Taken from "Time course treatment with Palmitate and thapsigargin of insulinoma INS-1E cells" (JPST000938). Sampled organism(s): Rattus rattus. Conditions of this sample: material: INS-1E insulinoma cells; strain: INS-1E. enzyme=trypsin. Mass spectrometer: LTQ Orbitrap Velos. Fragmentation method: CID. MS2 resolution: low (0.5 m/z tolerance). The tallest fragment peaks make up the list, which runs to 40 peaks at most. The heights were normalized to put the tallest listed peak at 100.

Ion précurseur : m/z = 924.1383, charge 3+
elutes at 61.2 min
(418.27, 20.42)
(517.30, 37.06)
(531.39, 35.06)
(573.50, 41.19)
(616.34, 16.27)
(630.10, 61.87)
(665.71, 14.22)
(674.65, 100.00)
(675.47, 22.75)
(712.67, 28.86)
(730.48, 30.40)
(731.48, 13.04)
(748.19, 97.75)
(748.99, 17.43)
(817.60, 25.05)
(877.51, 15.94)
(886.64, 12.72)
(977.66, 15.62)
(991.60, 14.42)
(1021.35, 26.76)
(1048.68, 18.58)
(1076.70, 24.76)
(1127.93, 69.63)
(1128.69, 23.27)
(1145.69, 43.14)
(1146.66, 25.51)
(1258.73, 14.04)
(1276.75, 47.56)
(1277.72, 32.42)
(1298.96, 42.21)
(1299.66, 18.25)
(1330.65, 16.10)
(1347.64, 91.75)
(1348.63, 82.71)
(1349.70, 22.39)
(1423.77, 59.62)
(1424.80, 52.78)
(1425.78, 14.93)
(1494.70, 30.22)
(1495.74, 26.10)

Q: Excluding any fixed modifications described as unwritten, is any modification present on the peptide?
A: Yes, it has an iTRAQ 8-plex tag on the N-terminus and carbamidomethylation on C6.

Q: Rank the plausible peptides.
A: (+304.21)-LISQAC(+57.02)VSIFPDSGNFNVDNIR (99%)

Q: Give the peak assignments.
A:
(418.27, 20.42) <b1+>
(517.30, 37.06) <y4+>
(531.39, 35.06) <b2+>
(573.50, 41.19) <unknown>
(616.34, 16.27) <y5+>
(630.10, 61.87) <unknown>
(665.71, 14.22) <unknown>
(674.65, 100.00) <y12++>
(675.47, 22.75) <unknown>
(712.67, 28.86) <b10++>
(730.48, 30.40) <y6+>
(731.48, 13.04) <y6+ isotope>
(748.19, 97.75) <y13++>
(748.99, 17.43) <unknown>
(817.60, 25.05) <b5+>
(877.51, 15.94) <y7+>
(886.64, 12.72) <unknown>
(977.66, 15.62) <y17++ or b6+>
(991.60, 14.42) <y8+>
(1021.35, 26.76) <b16++>
(1048.68, 18.58) <y9+ or a7+>
(1076.70, 24.76) <b7+>
(1127.93, 69.63) <b18++>
(1128.69, 23.27) <unknown>
(1145.69, 43.14) <b8-H2O+>
(1146.66, 25.51) <unknown>
(1258.73, 14.04) <b9-H2O+>
(1276.75, 47.56) <b9+>
(1277.72, 32.42) <b9+ isotope>
(1298.96, 42.21) <b21++>
(1299.66, 18.25) <unknown>
(1330.65, 16.10) <y12-NH3+>
(1347.64, 91.75) <y12+>
(1348.63, 82.71) <y12+ isotope>
(1349.70, 22.39) <unknown>
(1423.77, 59.62) <b10+>
(1424.80, 52.78) <b10+ isotope>
(1425.78, 14.93) <unknown>
(1494.70, 30.22) <y13+>
(1495.74, 26.10) <y13+ isotope>

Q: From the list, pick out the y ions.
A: y4, y5, y6, y7, y8, y12 and y13.

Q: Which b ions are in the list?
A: b1, b2, b5, b7, b9, b10, b16, b18 and b21.

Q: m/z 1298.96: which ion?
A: The peak at m/z 1298.96 is the ion b21++, which here means the first 21 residues (LISQACVSIFPDSGNFNVDNI), charge 2+.

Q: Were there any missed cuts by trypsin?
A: No.